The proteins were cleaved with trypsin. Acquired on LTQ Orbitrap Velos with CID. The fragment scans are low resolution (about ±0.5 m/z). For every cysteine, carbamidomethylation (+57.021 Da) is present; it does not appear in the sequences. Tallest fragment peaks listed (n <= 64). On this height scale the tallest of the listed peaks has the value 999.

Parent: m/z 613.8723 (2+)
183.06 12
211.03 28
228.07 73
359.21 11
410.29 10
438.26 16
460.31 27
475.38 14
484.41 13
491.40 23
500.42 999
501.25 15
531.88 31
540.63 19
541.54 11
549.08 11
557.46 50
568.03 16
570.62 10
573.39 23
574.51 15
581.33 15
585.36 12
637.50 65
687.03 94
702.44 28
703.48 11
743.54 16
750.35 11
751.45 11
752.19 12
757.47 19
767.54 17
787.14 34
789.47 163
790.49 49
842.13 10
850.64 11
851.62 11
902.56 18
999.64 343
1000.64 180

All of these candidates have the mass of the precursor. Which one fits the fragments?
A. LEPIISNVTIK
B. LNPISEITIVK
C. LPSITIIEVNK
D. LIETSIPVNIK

Answer: B, LNPISEITIVK. Count the b and y ions that match: 4 for A, 12 for B, 2 for C and 4 for D.

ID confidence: 0.99
Interpreted peaks: y9^2+ = 500.42; y9 = 999.64; y9 isotope = 1000.64; y7 = 789.47; y10^2+ = 557.46; y7 isotope = 790.49; y6 = 702.44; b2-NH3 = 211.03; y4 = 460.31; y5 = 573.39; y6 isotope = 703.48